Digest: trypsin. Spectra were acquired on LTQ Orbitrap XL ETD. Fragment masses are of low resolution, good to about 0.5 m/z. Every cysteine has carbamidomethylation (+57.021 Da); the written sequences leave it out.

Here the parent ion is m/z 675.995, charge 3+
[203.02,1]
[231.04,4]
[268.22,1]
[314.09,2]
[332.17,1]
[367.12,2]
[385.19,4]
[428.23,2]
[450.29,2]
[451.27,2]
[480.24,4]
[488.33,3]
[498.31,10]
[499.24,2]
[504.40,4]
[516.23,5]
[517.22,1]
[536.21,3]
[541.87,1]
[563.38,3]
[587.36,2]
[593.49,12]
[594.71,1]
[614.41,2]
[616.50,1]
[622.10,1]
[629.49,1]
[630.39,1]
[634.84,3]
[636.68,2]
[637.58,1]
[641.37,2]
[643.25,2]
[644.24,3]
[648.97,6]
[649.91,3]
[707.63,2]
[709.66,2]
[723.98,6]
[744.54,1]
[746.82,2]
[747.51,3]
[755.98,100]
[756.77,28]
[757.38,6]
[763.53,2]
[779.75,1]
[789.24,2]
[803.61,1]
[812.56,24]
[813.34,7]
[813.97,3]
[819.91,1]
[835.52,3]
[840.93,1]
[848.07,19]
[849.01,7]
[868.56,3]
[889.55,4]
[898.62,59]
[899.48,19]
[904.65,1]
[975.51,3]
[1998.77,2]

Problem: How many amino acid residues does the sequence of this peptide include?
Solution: 18 residues long.

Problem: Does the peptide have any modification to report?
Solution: Yes. Modification entry: oxidation on M16.

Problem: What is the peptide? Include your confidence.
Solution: TETALPWDHPDSLIGM(ox)AR (99%)

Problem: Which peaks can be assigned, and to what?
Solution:
- y5, 563.38
- y9, 975.51
- y12^2 +WDH, 707.63
- y13^2 +P, 755.98
- y13^3, 504.40
- y14^2 +L, 812.56
- y15^2 +A, 848.07
- y16^2 +T, 898.62
- b2 +TE, 231.04
- b5 +TAL, 516.23
- b14^2, 789.24
- y16-H2O^2, 889.55
- y16-H2O^3, 593.49
- b4-H2O, 385.19
- b5-H2O, 498.31
- b5-H2O+i, 499.24
- b5+i, 517.22